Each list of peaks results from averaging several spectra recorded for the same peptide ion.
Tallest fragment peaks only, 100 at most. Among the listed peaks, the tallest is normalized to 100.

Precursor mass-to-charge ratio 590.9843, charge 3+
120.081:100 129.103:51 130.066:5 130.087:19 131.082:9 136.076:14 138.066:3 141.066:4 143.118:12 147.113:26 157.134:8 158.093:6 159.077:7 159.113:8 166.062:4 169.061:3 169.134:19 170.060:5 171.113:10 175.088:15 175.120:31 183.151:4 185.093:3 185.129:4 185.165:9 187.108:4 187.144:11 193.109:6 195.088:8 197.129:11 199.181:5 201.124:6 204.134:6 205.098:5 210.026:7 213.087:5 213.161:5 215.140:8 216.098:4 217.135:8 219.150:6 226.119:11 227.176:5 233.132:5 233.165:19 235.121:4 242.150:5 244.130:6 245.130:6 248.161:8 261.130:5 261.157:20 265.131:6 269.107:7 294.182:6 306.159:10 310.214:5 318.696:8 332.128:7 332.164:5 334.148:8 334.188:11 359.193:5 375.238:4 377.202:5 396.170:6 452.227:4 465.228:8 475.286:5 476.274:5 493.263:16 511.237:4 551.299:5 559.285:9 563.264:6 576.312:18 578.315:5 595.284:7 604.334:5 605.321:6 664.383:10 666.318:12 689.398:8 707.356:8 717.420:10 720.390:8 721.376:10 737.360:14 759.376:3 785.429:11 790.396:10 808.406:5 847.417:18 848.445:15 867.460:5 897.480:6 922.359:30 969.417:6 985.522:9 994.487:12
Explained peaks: 147.113 y1 | 248.161 y2 | 377.202 y3 | 476.274 y4 | 605.321 y5 | 790.396 y7 | 847.417 y8 | 994.487 y9 | 195.088 b2 | 452.227 b4 | 551.299 b5 | 664.383 b6 | 129.103 y1-H2O | 130.087 y1-NH3 | 359.193 y3-H2O | 306.159 b3-NH3 | 120.081 F immonium
Match: GHKEVLIFGGQEVETK - confident
Chemical formula: C79H127N21O25
Theoretical neutral mass: 1769.9312 Da
Taxon: Escherichia coli
Order not fixed by the main ion series: G1-H2, K3-E4, G10-Q11

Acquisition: Species sampled: Escherichia coli. Frag. method: HCD.